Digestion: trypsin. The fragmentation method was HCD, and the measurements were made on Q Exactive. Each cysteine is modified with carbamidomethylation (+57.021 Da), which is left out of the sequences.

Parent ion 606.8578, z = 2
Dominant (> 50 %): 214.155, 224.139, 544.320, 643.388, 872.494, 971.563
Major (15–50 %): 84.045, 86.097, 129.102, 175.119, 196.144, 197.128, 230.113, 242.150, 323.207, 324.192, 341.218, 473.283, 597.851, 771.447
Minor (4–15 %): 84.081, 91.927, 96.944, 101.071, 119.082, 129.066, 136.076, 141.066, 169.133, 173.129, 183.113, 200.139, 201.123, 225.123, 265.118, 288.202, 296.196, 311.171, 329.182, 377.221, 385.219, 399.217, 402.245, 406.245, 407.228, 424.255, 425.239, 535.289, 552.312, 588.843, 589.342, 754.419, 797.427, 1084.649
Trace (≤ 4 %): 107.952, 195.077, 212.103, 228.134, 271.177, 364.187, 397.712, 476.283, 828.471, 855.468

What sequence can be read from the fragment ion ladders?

The 2+ precursor ion, m/z 606.8578, has neutral mass 1211.701 Da.

y series from the C-terminal end, starting value H2O + H+ (19.018):
y1 175.119: +156.101 = R
y2 288.202: +113.083 = L/I
y3 402.245: +114.043 = N
y4 473.283: +71.038 = A
y5 544.320: +71.037 = A
y6 643.388: +99.068 = V
y7 771.447: +128.059 = Q
y8 872.494: +101.047 = T
y9 971.563: +99.069 = V
y10 1084.649: +113.086 = L/I
From: last y ion; to: whole peptide (MH+); difference: 128.06 = Q

We read the b series from the N-terminus, starting from a proton (1.007):
b2 242.150: +241.143 = maybe L/I + Q; order not shown
b3 341.218: +99.068 = V

Spectrum assigned to QLVTQVAANIR (calc. 1211.699 Da). The mass differences alone cannot distinguish L from I.

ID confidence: high, 99%
Assigned peaks: [(872.494, "y8"), (214.155, "a2"), (971.563, "y9"), (544.320, "y5"), (643.388, "y6"), (224.139, "b2-H2O"), (242.150, "b2"), (771.447, "y7"), (597.851, "precursor-H2O²⁺"), (230.113, "internal TQ"), (341.218, "b3"), (175.119, "y1"), (473.283, "y4"), (323.207, "b3-H2O"), (86.097, "imm. L/I"), (324.192, "b3-NH3"), (84.045, "imm. Q-NH3"), (101.071, "a1"), (425.239, "b4-NH3"), (225.123, "b2-NH3"), (329.182, "internal VTQ"), (201.123, "internal VT"), (402.245, "y3"), (754.419, "y7-NH3"), (183.113, "internal VT-H2O"), (311.171, "internal VTQ-H2O"), (424.255, "b4-H2O"), (288.202, "y2"), (385.219, "y3-NH3"), (173.129, "internal VT-CO"), (1084.649, "y10"), (552.312, "b5-H2O"), (200.139, "internal QV-CO"), (212.103, "internal TQ-H2O"), (228.134, "internal QV"), (855.468, "y8-NH3"), (271.177, "y2-NH3")]